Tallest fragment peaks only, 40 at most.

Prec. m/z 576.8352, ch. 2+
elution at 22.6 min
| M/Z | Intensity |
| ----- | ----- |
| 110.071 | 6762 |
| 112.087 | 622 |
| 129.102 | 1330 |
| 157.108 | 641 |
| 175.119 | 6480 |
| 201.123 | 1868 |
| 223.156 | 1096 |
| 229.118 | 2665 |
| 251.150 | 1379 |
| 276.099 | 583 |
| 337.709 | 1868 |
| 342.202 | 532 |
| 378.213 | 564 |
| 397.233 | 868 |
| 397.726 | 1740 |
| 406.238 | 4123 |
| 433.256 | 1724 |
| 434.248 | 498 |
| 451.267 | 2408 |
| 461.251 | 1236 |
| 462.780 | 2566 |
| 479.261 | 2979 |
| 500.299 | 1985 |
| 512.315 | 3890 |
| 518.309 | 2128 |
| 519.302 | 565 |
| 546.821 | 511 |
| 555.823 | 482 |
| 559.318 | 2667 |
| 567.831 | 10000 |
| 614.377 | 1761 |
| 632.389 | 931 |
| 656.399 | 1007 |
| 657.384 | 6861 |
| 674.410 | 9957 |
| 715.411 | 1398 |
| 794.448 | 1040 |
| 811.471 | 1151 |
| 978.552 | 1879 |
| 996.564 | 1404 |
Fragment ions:
175.12  y1
674.41  y5
337.71  y5(2+)
811.47  y6
406.24  y6(2+)
462.78  y7(2+)
512.32  y8(2+)
229.12  b2
342.20  b3
479.26  b4
978.55  b8
157.11  y1-18
657.38  y5-17
794.45  y6-17
397.73  y6-17(2+)
461.25  b4-18
201.12  a2
451.27  a4
567.83  parent-18(2+)
223.16  internal-LH-28
251.15  internal-LH
500.30  internal-PFVR
110.07  Imm-H
112.09  Imm-R-17
Suggested sequence: EVLHPFVRR (prob. 99%)
PTMs: none | Molecular formula: C53H85N17O12 | Precursor mass error: -0.4 ppm | Observed mass: 1151.656 Da

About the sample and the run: Conditions of this sample: run type: standard. Ion dissociation was performed by HCD. Material: synthetic peptides.